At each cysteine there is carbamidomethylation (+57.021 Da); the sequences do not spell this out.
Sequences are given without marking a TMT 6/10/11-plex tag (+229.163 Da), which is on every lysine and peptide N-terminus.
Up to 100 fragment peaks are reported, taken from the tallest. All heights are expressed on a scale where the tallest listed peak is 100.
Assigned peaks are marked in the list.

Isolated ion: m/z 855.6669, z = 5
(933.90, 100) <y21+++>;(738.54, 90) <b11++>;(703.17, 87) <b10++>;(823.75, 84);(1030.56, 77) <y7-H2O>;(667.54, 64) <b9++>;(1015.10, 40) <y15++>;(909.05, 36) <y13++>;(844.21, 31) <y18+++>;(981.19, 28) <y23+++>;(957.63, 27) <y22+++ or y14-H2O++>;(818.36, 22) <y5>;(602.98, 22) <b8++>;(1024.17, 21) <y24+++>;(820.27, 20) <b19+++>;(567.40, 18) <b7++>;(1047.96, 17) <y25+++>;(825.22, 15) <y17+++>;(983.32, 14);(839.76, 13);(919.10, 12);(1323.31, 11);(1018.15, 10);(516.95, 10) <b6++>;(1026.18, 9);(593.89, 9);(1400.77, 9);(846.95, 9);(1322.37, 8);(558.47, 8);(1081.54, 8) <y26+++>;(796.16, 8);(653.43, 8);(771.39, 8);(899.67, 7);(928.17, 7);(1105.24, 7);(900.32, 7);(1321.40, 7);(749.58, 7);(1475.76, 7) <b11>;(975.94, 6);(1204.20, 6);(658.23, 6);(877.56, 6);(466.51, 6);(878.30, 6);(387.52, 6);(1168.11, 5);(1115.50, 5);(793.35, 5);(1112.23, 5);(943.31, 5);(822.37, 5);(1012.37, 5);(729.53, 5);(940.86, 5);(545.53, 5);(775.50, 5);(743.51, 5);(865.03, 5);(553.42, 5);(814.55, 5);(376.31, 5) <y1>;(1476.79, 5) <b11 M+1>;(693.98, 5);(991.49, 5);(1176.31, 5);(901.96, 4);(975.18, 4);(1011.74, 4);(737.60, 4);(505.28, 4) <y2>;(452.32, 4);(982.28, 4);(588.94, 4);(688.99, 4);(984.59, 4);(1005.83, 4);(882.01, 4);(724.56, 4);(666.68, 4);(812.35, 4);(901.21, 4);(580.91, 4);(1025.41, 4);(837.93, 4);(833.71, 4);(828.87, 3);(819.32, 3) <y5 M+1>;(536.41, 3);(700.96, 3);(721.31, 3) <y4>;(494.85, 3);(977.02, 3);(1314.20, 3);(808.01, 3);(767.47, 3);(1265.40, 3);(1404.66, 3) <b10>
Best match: KGEGTTTAEAAPATGSKPDEPGKAGETPSEEK
How sure: confident, 99%
Other contenders: none
Modifications: only the fixed ones
Chemical formula: C169[13C]20H310N41[15N]5O64
Precursor mass error: +1.0 ppm
Share of listed intensity explained: 60%
Source protein: Neuromodulin (GAP43, P17677)
Position in protein: 81-112
Taxon: Homo sapiens
Measured neutral mass: 4273.298 Da
Order taken from the database: K1-T6, P12-T14, S16-K17, P18-D19, E20-T27, S29-E30

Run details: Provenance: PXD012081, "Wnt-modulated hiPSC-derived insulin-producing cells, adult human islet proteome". The biological source of the sample is Homo sapiens. Conditions of this sample: run type: fraction series; material: hiPSC-derived pancreatic endocrine cells and adult pancreatic islets (mixed in TMT pool); extract: basic pH reversed-phase peptide fraction. The digestion used trypsin. Instrument used: Orbitrap Fusion. Fragmentation used: CID. The fragment scans are low resolution (about ±0.5 m/z).